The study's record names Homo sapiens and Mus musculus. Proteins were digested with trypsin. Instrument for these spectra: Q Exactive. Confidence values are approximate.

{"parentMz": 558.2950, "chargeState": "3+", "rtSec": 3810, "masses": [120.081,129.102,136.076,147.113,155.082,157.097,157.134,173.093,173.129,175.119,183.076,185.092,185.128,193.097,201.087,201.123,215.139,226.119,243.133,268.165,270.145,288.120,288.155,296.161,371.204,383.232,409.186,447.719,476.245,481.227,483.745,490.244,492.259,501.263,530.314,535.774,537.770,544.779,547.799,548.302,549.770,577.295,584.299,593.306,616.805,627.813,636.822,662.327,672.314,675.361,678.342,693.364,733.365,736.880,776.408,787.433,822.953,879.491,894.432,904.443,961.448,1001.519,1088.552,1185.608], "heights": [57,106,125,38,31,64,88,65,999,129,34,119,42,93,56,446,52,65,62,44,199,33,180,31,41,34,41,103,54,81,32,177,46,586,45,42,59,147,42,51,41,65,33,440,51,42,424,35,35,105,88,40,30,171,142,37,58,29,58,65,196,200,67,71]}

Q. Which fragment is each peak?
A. 175.12 is y1 +R; 490.24 is y4 +PSM; 675.36 is y6 +GK; 776.41 is y7 +T; 1001.52 is y9 +PQ; 501.26 is y9^2; 1088.55 is y10 +S; 544.78 is y10^2; 1185.61 is y11 +P; 593.31 is y11^2; 636.82 is y12^2 +S; 693.36 is y13^2 +L; 736.88 is y14^2 +S; 201.12 is b2 +SL; 288.16 is b3 +S; 492.26 is y9-18^2; 535.77 is y10-18^2; 584.30 is y11-18^2; 627.81 is y12-18^2; 270.15 is b3-18; 383.23 is b4-18; 173.13 is a2; 157.10 is internal SP-28; 185.09 is internal SP; 226.12 is internal PQ

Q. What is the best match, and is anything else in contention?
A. SLSLSPSPQTGKPSMR [99%]

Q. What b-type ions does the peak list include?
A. b2 and b3.

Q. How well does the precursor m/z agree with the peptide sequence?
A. Theory gives m/z 558.2944; the error is then +1.1 ppm.